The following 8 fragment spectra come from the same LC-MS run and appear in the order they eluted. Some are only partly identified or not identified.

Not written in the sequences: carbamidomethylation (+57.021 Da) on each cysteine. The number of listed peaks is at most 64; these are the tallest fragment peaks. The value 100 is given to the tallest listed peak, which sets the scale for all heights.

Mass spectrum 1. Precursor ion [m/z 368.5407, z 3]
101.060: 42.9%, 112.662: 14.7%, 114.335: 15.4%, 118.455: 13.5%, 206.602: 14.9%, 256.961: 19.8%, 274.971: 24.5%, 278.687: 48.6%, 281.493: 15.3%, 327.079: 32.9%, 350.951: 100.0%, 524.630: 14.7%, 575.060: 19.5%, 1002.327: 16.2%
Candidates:
1. FRDEKRPR | 60%
Fragment matches: 278.69: y4^2

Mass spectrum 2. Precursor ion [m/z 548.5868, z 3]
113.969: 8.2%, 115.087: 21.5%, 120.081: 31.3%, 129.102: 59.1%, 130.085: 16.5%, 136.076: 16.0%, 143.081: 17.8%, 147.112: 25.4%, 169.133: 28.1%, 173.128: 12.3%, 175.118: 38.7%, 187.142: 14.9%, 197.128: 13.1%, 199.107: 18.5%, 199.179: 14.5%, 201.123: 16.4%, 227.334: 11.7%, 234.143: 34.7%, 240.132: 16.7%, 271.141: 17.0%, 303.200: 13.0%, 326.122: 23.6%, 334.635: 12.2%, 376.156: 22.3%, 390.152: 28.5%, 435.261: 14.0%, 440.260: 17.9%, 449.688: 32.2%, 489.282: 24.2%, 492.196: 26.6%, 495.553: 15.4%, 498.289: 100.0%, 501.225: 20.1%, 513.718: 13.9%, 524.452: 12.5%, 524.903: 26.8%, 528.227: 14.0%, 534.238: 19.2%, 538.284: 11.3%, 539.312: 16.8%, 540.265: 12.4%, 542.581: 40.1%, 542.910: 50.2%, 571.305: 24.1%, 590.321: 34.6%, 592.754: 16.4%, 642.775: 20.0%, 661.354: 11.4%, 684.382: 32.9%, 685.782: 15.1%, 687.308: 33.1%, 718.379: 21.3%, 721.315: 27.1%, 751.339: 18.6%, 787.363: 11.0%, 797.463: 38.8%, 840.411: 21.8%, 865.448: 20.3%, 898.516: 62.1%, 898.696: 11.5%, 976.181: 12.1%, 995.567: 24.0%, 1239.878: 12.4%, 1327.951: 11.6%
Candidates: not identified
Seems to contain ions of: VPTLIMHGVK, charge 2, m/z 547.82; its peaks: 147.11: y1; 197.13: b2; 303.20: y3; 440.26: y4; 571.31: y5; 684.38: y6; 898.52: y8; 995.57: y9

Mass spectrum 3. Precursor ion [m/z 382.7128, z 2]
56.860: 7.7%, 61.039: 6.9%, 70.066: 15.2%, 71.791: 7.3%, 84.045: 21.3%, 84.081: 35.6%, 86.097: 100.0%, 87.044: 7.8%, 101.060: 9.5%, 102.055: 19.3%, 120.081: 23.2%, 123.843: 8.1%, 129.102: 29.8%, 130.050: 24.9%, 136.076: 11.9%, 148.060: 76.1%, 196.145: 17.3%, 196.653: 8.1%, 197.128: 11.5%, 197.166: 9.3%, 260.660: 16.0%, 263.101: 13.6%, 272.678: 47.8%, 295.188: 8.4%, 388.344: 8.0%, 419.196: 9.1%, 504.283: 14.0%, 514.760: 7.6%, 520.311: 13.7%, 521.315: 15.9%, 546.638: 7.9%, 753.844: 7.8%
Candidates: no reliable match

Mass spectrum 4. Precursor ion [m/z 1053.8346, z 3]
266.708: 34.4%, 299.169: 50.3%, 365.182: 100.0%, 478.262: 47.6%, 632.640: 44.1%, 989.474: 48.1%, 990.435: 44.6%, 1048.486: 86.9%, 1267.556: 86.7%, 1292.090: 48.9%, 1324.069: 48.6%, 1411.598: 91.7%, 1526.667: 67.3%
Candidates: not identified

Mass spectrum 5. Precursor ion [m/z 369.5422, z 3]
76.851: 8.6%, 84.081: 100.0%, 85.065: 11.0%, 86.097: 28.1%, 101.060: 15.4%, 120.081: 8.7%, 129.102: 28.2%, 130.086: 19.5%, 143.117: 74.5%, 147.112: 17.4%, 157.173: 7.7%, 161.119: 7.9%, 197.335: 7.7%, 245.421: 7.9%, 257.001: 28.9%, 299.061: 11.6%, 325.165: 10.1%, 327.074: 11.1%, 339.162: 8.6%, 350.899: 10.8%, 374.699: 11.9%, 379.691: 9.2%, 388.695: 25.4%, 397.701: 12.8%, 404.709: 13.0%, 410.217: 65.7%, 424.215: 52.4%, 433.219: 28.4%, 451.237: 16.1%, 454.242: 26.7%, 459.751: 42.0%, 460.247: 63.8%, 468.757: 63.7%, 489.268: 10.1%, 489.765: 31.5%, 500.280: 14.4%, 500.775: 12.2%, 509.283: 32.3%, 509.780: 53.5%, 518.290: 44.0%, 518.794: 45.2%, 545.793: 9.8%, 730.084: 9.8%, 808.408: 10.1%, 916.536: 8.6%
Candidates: no confident match

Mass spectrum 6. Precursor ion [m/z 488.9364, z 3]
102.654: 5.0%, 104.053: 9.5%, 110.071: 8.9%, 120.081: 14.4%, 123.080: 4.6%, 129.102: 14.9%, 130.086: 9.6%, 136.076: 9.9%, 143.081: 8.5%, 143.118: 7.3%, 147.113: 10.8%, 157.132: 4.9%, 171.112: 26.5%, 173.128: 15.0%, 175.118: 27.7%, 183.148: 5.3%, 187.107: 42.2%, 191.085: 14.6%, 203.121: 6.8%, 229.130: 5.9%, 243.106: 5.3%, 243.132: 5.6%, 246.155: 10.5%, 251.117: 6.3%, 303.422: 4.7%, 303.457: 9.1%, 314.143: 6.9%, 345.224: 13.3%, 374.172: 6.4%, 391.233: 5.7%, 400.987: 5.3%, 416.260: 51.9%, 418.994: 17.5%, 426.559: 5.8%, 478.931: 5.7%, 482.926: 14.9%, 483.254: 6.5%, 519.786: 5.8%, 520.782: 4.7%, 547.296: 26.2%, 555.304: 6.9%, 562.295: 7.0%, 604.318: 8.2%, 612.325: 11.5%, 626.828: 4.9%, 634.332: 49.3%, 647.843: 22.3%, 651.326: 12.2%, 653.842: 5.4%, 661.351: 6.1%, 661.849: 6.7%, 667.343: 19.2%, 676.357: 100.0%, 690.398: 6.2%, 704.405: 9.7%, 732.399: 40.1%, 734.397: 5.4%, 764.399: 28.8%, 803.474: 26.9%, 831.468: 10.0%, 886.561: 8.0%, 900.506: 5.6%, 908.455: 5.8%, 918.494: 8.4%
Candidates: unassigned

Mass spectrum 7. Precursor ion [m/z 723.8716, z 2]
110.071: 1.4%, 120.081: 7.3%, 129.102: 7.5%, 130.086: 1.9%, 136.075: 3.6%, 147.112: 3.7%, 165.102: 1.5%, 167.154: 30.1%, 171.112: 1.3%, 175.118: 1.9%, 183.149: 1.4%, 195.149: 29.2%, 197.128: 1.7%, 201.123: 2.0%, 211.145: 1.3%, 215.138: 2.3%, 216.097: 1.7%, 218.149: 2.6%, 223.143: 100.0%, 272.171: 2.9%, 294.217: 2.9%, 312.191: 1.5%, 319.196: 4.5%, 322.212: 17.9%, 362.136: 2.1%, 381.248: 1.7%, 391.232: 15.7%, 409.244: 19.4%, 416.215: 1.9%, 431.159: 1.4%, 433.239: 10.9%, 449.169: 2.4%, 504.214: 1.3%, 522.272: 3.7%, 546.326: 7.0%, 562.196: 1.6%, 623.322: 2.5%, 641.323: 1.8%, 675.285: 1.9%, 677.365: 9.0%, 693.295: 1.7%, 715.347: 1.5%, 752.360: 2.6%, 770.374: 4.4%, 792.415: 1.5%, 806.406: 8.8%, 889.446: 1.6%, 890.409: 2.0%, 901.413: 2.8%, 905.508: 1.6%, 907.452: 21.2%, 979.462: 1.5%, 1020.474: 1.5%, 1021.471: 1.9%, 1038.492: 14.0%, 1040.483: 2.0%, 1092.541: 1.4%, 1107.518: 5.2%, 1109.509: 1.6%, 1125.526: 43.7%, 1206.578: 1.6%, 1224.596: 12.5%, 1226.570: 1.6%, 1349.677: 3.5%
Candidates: no reliable match

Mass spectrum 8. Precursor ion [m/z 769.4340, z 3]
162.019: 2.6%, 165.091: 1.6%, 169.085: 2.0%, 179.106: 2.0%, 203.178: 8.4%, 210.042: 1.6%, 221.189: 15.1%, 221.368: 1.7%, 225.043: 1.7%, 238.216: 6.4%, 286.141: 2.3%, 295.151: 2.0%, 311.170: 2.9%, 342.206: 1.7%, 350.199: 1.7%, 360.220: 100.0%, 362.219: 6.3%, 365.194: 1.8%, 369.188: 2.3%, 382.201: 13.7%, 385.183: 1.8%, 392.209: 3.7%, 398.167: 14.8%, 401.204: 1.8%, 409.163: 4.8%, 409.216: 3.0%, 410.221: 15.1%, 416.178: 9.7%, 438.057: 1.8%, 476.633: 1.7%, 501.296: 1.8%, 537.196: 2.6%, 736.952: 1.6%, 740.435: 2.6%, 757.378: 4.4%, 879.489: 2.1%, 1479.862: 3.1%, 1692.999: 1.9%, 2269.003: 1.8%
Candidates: no reliable match

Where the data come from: Species: Bacillus atrophaeus ATCC 9372. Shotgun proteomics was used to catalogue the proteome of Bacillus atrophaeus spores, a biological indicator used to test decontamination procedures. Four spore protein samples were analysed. Sample details: strain: ATCC 9372; material: spores; extract: SDS-PAGE single band, trypsin digest. Protease: trypsin. Acquisition instrument: Q Exactive HF.